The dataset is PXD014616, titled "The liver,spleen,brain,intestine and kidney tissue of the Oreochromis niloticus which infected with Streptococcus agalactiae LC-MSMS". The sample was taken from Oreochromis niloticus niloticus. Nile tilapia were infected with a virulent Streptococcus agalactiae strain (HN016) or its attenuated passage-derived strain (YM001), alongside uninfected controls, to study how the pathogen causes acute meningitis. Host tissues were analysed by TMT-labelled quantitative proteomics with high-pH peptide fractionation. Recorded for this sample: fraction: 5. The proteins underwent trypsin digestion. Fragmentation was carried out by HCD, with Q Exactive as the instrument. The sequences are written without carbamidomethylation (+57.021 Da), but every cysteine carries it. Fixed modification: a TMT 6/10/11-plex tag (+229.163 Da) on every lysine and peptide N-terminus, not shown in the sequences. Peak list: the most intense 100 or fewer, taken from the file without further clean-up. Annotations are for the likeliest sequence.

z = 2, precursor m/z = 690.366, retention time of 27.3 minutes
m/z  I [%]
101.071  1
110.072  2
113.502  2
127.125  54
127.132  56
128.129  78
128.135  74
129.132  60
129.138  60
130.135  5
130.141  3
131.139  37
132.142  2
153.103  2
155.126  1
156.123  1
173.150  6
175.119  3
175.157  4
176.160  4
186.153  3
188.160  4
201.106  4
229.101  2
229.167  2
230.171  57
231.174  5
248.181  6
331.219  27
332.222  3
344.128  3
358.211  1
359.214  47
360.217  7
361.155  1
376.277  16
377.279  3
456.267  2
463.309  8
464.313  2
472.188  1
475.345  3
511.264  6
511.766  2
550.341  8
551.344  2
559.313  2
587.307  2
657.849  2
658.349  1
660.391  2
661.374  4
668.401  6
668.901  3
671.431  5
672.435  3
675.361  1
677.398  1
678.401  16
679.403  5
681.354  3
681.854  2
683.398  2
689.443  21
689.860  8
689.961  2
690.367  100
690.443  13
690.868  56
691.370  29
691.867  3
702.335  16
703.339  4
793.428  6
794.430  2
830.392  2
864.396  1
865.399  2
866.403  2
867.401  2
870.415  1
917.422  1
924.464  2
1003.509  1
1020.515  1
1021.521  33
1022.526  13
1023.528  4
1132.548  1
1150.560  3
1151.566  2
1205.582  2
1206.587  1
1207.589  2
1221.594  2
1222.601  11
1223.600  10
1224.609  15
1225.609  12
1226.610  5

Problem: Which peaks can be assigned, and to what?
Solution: y1 +K at 376.28 | y2 +S at 463.31 | y3 +S at 550.34 | y4 +Q at 678.40 | y5 +D at 793.43 | y6 +M at 924.46 | y7 +P at 1021.52 | y7²⁺ at 511.26 | b1 +E at 359.21 | b2 +P at 456.27 | b3 +M at 587.31 | b4 +D at 702.34 | b5 +Q at 830.39 | b6 +S at 917.42 | y4-H2O at 660.39 | y4-NH3 at 661.37 | y7-H2O at 1003.51 | a1 at 331.22 | a3 at 559.31 | precursor²⁺ at 690.37 | int. PM-CO at 201.11 | int. PM at 229.10 | int. PMD at 344.13 | int. PMDQ at 472.19 | immonium Q at 101.07 | intact tag at 230.17 | reporter ion at 127.13 | reporter ion at 127.13 | reporter ion at 128.13 | reporter ion at 128.14 | reporter ion at 129.13 | reporter ion at 129.14 | reporter ion at 130.14 | reporter ion at 130.14 | reporter ion at 131.14 | reporter ion 13C at 132.14 | intact tag 13C at 231.17 | a1 13C at 332.22 | b1 13C at 360.22 | y1 13C at 377.28 | y2 13C at 464.31 | y7²⁺ 13C at 511.77 | y3 13C at 551.34 | y4 13C at 679.40 | precursor²⁺ 13C at 690.87 | precursor²⁺ 13C2 at 691.37 | precursor²⁺ 13C3 at 691.87 | b4 13C at 703.34 | y5 13C at 794.43 | y7 13C at 1022.53 | y7 13C2 at 1023.53

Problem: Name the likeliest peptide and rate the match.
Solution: EPMDQSSK (prob. 99%)

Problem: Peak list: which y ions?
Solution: y1, y2, y3, y4, y5, y6 and y7.

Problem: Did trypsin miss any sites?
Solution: It has none.

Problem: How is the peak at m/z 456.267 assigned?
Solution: What appears at m/z 456.267 is b2, namely the first 2 residues (EP), charge 1+.